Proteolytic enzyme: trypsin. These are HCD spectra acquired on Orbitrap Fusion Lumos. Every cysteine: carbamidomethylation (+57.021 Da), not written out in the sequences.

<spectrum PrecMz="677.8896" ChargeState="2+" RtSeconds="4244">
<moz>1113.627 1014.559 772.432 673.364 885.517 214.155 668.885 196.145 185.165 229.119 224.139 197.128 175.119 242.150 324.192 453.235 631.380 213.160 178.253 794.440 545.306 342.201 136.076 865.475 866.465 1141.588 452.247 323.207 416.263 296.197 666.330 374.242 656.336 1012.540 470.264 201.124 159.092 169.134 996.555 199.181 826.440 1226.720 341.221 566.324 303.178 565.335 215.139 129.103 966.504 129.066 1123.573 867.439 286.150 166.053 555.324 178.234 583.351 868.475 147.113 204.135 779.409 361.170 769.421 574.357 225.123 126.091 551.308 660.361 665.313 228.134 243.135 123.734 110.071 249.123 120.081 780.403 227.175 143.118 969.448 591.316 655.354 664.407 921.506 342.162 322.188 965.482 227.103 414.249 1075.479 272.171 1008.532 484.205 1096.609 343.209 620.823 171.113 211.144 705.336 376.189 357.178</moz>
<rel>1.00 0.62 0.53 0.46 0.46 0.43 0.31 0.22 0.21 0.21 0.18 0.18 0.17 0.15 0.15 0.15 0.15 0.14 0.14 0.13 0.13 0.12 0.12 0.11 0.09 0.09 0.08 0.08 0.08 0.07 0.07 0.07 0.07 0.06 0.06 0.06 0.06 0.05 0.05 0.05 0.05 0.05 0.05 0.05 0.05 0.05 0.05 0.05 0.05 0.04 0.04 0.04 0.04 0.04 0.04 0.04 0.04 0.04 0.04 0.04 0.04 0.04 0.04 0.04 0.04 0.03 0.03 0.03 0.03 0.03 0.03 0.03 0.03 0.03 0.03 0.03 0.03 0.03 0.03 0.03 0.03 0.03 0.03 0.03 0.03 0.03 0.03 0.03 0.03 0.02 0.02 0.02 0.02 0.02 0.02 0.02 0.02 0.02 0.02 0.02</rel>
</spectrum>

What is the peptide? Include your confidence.
1. QIVELVQEIQR (99%)

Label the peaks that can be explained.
{"175.119": "y1", "185.165": "internal-IV-CO", "201.124": "internal-VE-CO", "213.160": "internal-IV", "214.155": "a2", "215.139": "internal-EL-CO", "224.139": "b2-H2O", "225.123": "b2-NH3", "228.134": "internal-VQ", "229.119": "internal-VE", "242.150": "b2", "243.135": "internal-EL", "286.150": "y2-NH3", "303.178": "y2", "323.207": "b3-H2O", "324.192": "b3-NH3", "341.221": "b3", "342.201": "internal-IVE", "357.178": "internal-VQE", "416.263": "y3", "452.247": "b4-H2O", "453.235": "b4-NH3", "470.264": "b4", "545.306": "y4", "565.335": "b5-H2O", "566.324": "b5-NH3", "583.351": "b5", "655.354": "y5-H2O", "656.336": "y5-NH3", "664.407": "b6-H2O", "668.885": "p-H2O++", "673.364": "y5", "772.432": "y6", "885.517": "y7", "921.506": "b8-H2O", "996.555": "y8-H2O", "1014.559": "y8", "1096.609": "y9-NH3", "1113.627": "y9", "1226.720": "y10"}

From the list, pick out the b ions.
b2, b3, b4 and b5.

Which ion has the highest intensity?
Ion: y9. m/z: 1113.627. Corresponds to the last 9 residues (VELVQEIQR), charge 1+.

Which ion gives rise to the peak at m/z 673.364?
The signal at m/z 673.364 corresponds to y5, namely the last 5 residues (QEIQR), charge 1+.